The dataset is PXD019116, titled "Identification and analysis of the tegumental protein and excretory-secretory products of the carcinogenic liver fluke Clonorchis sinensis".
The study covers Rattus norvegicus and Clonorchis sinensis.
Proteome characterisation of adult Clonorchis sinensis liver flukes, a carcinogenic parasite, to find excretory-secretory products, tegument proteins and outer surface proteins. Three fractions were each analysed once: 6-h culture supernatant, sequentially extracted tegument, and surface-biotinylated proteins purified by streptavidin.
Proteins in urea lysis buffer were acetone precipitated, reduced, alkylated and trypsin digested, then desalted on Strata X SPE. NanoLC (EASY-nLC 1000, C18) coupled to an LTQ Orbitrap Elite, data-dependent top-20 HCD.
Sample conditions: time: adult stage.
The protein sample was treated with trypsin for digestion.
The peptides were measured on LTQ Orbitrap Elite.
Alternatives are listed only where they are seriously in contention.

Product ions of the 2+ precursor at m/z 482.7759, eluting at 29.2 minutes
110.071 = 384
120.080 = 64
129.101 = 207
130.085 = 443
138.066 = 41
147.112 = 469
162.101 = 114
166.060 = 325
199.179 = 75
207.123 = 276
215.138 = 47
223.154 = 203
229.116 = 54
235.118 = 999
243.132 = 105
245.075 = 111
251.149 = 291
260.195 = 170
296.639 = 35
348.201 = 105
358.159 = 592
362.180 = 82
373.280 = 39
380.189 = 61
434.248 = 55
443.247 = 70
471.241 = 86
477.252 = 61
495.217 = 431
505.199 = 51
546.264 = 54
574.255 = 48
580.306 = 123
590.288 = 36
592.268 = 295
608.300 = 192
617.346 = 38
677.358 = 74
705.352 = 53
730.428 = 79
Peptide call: PHLEDLIK
Probability correct: 0.99
Mods: none
Monoisotopic mass: 963.5389 Da
Error: -1.7 ppm
Backbone bonds with an ion: 6 of 7
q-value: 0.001
Termini: one end was not made by the enzyme
Residues whose order the peaks leave open: E4-D5
Peak annotations:
  235.118 b2
  358.159 LED internal
  147.112 y1
  130.085 y1-17
  495.217 HLED internal
  110.071 imm(H)
  592.268 b5
  251.149 HL internal
  207.123 a2
  129.101 y1-18
  223.154 HL-28 internal
  260.195 y2
  245.075 ED internal
  243.132 LE internal
  348.201 b3
  471.241 LEDL internal
  362.180 HLE-18 internal
  730.428 y6
  677.358 a6
  380.189 HLE internal
  434.248 y7(2+)
  229.116 DL internal
  705.352 b6
  574.255 b5-18
  215.138 LE-28 internal
  373.280 y3
  617.346 y5
  296.639 b5(2+)